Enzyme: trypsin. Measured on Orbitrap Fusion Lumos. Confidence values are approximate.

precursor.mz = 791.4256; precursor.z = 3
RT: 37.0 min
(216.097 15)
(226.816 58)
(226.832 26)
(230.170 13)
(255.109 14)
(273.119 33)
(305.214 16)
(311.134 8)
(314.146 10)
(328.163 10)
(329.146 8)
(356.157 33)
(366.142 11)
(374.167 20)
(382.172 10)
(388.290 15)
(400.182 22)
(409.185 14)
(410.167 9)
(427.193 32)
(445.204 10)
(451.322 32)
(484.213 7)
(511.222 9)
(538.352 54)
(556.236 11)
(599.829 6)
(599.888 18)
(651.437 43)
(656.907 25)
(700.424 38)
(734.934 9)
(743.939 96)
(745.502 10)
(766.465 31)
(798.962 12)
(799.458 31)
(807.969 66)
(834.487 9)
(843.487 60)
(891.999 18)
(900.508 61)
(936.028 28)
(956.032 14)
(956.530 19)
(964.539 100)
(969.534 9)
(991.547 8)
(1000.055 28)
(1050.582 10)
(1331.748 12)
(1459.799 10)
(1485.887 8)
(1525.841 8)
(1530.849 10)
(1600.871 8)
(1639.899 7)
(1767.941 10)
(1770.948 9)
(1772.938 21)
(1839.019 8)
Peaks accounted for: 451.322 [y1] | 538.352 [y2] | 651.437 [y3] | 766.465 [y4] | 599.888 [y5^2] | 656.907 [y6^2] | 700.424 [y7^2] | 743.939 [y8^2] | 807.969 [y9^2] | 843.487 [y10^2] | 900.508 [y11^2] | 936.028 [y12^2] | 964.539 [y13^2] | 1000.055 [y14^2] | 1050.582 [y15^2] | 273.119 [b3] | 374.167 [b4] | 445.204 [b5] | 734.934 [y8-18^2] | 798.962 [y9-18^2] | 799.458 [y9-17^2] | 834.487 [y10-18^2] | 891.999 [y11-17^2] | 956.032 [y13-17^2] | 991.547 [y14-17^2] | 255.109 [b3-18] | 356.157 [b4-18] | 427.193 [b5-18] | 484.213 [b6-18] | 556.236 [b7-17] | 216.097 [int. NT] | 314.146 [int. NAQ] | 305.214 [cleaved tag] | 956.530 [y13-17^2 13C]
Putative peptide: TGNTAGANAQSSNK[TMTpro]DLSK[TMTpro]
Certainty: very strong
Modified residues: a TMTpro tag on K14 and a TMTpro tag on K18; Elemental formula: C85[13C]14H168N26[15N]4O36; Calculated monoisotopic mass: 2371.2589 Da; Matched intensity: 74%; Bonds covered: 15 of 17; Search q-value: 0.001; From protein: Hypothetical abductin-like protein (Bd0834, Q6MPL5); Location: 482-499; Species: Bdellovibrio bacteriovorus